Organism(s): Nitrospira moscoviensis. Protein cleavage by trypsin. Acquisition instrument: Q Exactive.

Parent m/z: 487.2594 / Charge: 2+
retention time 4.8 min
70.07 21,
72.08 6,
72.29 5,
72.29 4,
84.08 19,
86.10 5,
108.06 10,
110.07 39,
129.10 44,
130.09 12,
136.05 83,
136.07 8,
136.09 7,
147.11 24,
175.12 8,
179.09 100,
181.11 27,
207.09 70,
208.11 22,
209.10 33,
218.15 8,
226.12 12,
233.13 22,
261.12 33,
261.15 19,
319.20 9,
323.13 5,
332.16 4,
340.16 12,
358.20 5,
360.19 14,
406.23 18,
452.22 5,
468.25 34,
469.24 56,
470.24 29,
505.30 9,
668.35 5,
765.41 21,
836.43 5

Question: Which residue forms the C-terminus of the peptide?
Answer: Lysine, i.e. K.

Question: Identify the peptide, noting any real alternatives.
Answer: HAPYVSTAK
ID confidence: 0.90

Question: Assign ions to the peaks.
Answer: {"147.11": "y1", "218.15": "y2", "319.20": "y3", "406.23": "y4", "505.30": "y5", "765.41": "y7", "209.10": "b2", "129.10": "y1-H2O", "130.09": "y1-NH3", "181.11": "a2", "332.16": "APY internal", "360.19": "PYV internal", "70.07": "imm P", "72.08": "imm V", "84.08": "imm K-NH3", "110.07": "imm H", "136.07": "imm Y"}

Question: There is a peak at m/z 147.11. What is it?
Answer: m/z 147.11 = y1; the last residue (K), charge 1+.

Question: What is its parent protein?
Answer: Putative Nitrite oxidoreductase, alpha subunit (NITMOv2_4033, A0A0K2GIJ5), residues 1016 to 1024 (not unique: other genes encoding it, 4).